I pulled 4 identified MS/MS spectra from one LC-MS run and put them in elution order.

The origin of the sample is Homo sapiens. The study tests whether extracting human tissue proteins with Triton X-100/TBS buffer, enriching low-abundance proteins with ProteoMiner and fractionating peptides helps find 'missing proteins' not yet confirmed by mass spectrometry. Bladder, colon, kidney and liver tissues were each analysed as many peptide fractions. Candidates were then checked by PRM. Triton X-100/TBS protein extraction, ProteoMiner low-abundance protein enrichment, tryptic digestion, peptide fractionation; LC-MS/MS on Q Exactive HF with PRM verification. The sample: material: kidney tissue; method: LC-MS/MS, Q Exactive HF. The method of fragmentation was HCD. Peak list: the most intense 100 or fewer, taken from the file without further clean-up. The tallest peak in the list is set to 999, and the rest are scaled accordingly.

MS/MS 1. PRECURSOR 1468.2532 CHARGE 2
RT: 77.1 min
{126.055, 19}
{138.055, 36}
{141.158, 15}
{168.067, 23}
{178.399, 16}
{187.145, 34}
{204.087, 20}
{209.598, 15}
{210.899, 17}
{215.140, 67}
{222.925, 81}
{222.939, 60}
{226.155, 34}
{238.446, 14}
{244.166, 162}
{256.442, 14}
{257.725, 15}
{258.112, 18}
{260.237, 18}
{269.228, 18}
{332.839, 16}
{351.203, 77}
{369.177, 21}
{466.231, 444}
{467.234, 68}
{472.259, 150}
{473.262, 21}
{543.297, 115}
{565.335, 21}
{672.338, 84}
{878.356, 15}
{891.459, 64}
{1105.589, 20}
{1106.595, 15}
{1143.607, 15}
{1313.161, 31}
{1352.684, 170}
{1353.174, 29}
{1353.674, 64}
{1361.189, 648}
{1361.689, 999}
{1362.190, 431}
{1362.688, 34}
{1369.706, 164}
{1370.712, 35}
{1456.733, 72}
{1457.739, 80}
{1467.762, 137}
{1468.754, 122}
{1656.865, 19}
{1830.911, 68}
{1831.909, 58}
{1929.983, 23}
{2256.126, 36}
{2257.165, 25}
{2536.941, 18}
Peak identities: [(244.166, "y2"), (472.259, "y4"), (543.297, "y5"), (672.338, "y6"), (1143.607, "y11"), (1369.706, "y13"), (1456.733, "y14"), (1656.865, "y16"), (1830.911, "y18"), (1929.983, "y19"), (2256.126, "y22"), (1361.189, "y27^2"), (215.140, "b2"), (565.335, "b6"), (1105.589, "b11"), (226.155, "y2-H2O"), (1352.684, "y13-NH3"), (187.145, "a2"), (351.203, "int. PPGV"), (369.177, "int. PGVD"), (466.231, "int. PPGVD"), (467.234, "int. PPGVD iso1"), (473.262, "y4 iso1"), (1106.595, "b11 iso1"), (1361.689, "y27^2 iso1"), (1362.190, "y27^2 iso2"), (1362.688, "y27^2 iso3"), (1370.712, "y13 iso1"), (1457.739, "y14 iso1"), (1831.909, "y18 iso1")]
Candidates:
1. TLPPGVDPTQVSSSLSPEGTLTVEAPMPK (probable)

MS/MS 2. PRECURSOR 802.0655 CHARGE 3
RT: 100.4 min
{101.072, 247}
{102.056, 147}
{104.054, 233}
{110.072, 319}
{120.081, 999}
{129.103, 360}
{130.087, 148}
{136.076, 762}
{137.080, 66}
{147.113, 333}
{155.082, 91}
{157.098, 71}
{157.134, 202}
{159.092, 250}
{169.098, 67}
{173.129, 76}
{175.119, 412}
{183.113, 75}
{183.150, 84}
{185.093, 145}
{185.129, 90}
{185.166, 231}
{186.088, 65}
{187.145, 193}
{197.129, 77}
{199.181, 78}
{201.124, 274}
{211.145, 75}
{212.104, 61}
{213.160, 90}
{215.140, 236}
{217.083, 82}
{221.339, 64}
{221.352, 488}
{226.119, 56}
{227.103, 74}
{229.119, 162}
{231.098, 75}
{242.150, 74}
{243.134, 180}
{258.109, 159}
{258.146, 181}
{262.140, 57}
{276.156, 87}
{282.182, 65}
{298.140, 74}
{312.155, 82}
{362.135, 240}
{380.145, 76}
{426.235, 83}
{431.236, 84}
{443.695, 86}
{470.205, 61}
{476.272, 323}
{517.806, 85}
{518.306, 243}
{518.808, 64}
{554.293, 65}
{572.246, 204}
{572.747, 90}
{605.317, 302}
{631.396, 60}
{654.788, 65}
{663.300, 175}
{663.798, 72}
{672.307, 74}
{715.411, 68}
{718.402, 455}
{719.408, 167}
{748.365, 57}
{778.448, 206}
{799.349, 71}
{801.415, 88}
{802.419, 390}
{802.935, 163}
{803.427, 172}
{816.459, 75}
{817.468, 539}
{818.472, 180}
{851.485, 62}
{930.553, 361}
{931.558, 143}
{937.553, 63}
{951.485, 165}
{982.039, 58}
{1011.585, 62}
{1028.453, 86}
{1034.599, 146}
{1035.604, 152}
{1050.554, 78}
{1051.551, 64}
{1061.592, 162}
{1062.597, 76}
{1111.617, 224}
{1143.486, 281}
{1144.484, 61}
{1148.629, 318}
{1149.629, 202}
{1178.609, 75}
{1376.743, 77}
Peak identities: [(147.113, "y1"), (276.156, "y2"), (476.272, "y4"), (605.317, "y5"), (718.402, "y6"), (817.468, "y7"), (930.553, "y8"), (1061.592, "y9"), (1148.629, "y10"), (1376.743, "y12"), (799.349, "b7"), (443.695, "b8^2"), (1028.453, "b10"), (1143.486, "b11"), (572.246, "b11^2"), (672.307, "b13^2"), (129.103, "y1-H2O"), (130.087, "y1-NH3"), (258.146, "y2-H2O"), (470.205, "b9-H2O^2"), (663.300, "b13-H2O^2"), (258.109, "int. AAD"), (431.236, "int. SMLV"), (101.072, "Q immonium"), (102.056, "E immonium"), (104.054, "M immonium"), (110.072, "H immonium"), (120.081, "F immonium"), (572.747, "b11^2 iso1"), (663.798, "b13-H2O^2 iso1"), (719.408, "y6 iso1"), (818.472, "y7 iso1"), (931.558, "y8 iso1"), (1062.597, "y9 iso1"), (1144.484, "b11 iso1"), (1149.629, "y10 iso1")]
Candidates:
1. FSHGQQNSAADLSMLVLESLEK (confident)

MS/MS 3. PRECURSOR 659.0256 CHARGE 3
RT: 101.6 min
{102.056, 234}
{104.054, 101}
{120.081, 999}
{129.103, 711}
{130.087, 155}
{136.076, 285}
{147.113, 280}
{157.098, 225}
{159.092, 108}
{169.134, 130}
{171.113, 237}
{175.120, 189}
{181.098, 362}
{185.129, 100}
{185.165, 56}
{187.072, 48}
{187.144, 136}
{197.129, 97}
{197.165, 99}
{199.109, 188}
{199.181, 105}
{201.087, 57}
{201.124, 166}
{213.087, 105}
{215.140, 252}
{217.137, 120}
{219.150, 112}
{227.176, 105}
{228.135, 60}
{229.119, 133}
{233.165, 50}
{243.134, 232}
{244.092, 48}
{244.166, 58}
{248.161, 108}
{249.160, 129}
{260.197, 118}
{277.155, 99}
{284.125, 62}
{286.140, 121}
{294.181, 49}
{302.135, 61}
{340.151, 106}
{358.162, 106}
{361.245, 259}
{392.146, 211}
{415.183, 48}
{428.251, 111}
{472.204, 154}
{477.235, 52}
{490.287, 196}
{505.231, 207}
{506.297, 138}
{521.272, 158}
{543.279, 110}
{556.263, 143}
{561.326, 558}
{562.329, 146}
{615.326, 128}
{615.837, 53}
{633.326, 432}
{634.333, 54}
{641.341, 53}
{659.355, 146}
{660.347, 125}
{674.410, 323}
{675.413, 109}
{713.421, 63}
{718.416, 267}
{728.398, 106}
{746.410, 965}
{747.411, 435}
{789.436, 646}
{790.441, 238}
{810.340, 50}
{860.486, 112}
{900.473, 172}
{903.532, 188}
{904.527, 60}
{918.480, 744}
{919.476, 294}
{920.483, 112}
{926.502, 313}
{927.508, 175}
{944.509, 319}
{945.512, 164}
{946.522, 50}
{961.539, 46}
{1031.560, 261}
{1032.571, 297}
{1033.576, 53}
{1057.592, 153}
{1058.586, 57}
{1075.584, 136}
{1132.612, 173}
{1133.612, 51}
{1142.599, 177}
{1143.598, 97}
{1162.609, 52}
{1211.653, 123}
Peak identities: [(147.113, "y1"), (260.197, "y2"), (361.245, "y3"), (490.287, "y4"), (561.326, "y5"), (674.410, "y6"), (789.436, "y7"), (918.480, "y8"), (1031.560, "y9"), (1132.612, "y10"), (633.326, "b5"), (746.410, "b6"), (944.509, "b8"), (1057.592, "b9"), (129.103, "y1-H2O"), (130.087, "y1-NH3"), (900.473, "y8-H2O"), (1211.653, "y11-H2O"), (728.398, "b6-H2O"), (926.502, "b8-H2O"), (718.416, "a6"), (171.113, "int. PT-CO"), (181.098, "int. PT-H2O"), (185.129, "int. LA"), (187.144, "int. TL-CO"), (197.129, "int. TL-H2O"), (199.109, "int. PT"), (201.087, "int. AE"), (201.124, "int. DI-CO"), (215.140, "int. TL"), (229.119, "int. DI"), (243.134, "int. LE"), (284.125, "int. AET-H2O"), (302.135, "int. AET"), (340.151, "int. EDI-H2O"), (358.162, "int. EDI"), (392.146, "int. FED"), (505.231, "int. IFED"), (556.263, "int. PTLED"), (102.056, "E immonium"), (120.081, "F immonium"), (562.329, "y5 iso1"), (634.333, "b5 iso1"), (675.413, "y6 iso1"), (747.411, "b6 iso1"), (790.441, "y7 iso1"), (919.476, "y8 iso1"), (920.483, "y8 iso2"), (927.508, "b8-H2O iso1"), (945.512, "b8 iso1"), (946.522, "b8 iso2"), (1032.571, "y9 iso1"), (1033.576, "y9 iso2"), (1058.586, "b9 iso1"), (1133.612, "y10 iso1")]
Candidates:
1. KIFEDIPTLEDLAETLK (confident)

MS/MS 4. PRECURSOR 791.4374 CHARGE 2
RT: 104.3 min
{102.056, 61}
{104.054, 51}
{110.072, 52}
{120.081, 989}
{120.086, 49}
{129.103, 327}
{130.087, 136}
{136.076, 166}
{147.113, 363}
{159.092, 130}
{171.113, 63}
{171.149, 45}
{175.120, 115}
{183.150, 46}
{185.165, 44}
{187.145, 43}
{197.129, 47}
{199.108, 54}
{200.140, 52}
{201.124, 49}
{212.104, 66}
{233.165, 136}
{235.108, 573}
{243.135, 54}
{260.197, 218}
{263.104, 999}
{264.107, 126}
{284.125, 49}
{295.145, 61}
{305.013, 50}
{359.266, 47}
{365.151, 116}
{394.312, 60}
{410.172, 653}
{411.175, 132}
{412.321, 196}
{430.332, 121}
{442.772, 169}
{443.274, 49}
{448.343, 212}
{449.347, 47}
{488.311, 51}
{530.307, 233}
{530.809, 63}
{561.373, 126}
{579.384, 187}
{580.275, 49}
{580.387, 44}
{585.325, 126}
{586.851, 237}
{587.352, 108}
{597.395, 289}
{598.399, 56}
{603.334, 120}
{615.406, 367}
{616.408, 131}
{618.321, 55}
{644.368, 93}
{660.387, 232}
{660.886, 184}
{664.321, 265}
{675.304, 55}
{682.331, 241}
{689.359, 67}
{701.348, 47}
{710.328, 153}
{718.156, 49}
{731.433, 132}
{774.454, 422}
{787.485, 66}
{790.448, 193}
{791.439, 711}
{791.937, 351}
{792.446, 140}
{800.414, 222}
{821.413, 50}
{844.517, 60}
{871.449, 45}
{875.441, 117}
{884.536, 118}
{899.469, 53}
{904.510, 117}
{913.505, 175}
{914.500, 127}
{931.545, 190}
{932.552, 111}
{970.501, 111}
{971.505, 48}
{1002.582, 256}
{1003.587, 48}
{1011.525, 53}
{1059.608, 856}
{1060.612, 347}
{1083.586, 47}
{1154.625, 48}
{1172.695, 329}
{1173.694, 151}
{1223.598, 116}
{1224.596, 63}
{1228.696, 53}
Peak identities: [(147.113, "y1"), (260.197, "y2"), (359.266, "y3"), (488.311, "y4"), (603.334, "y5"), (731.433, "y6"), (844.517, "y7"), (931.545, "y8"), (1002.582, "y9"), (1059.608, "y10"), (530.307, "y10^2"), (1172.695, "y11"), (586.851, "y11^2"), (660.387, "y12^2"), (263.104, "b2"), (410.172, "b3"), (580.275, "b5"), (1223.598, "b11"), (129.103, "y1-H2O"), (130.087, "y1-NH3"), (585.325, "y5-H2O"), (235.108, "a2"), (171.113, "int. LG"), (201.124, "int. SL"), (295.145, "int. FF"), (102.056, "E immonium"), (120.081, "F immonium"), (264.107, "b2 iso1"), (411.175, "b3 iso1"), (530.809, "y10^2 iso1"), (587.352, "y11^2 iso1"), (660.886, "y12^2 iso1"), (932.552, "y8 iso1"), (1003.587, "y9 iso1"), (1060.612, "y10 iso1"), (1173.694, "y11 iso1"), (1224.596, "b11 iso1")]
Candidates:
1. DFFLGASLKDEVLK (probable)